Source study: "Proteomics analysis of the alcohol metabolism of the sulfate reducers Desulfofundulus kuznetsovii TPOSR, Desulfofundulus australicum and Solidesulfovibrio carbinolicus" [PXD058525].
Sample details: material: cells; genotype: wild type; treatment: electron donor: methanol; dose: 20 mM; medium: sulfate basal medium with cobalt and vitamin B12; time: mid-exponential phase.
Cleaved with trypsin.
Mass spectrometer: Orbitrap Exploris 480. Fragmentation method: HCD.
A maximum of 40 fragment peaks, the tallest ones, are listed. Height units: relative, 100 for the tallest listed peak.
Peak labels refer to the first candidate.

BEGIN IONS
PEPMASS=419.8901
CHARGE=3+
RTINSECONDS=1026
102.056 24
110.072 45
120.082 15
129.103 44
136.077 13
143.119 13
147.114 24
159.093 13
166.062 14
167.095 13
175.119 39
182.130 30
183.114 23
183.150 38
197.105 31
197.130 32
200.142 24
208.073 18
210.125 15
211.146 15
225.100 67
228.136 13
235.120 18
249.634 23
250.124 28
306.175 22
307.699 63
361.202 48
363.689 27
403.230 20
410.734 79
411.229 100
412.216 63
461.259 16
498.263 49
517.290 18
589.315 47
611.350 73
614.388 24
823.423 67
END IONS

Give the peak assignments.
{"175.119": "y1", "403.230": "y3", "589.315": "y4", "363.689": "y5 2+", "823.423": "y6", "412.216": "y6 2+", "517.290": "y8 2+", "225.100": "b2", "197.105": "a2", "102.056": "imm E", "110.072": "imm H", "159.093": "imm W"}

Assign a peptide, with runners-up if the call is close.
SHPLPHWVER
Certainty: high, 99%

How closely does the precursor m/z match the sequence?
The m/z calculates to 419.8878, so the error is +5.6 ppm.